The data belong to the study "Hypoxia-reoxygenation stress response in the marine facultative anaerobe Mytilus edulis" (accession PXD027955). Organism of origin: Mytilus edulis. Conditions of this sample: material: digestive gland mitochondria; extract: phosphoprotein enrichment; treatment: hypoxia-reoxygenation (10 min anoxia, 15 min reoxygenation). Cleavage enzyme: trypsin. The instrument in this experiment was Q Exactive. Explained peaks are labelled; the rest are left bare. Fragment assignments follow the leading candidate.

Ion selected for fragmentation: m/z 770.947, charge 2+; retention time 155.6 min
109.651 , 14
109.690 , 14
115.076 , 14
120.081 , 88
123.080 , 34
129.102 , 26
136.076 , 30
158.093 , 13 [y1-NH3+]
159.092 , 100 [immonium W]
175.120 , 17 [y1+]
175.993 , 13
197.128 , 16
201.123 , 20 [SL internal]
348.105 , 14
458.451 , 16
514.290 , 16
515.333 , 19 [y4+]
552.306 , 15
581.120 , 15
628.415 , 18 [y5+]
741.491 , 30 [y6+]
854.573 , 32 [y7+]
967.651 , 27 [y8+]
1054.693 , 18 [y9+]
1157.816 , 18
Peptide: DAWNSLLLLLLNR (almost certain, 99%)
Mods: none
Molecular formula: C71H117N19O19
Matched intensity: 46%
Bonds covered: 7 of 12
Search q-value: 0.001
Protein's organism: Mytilus edulis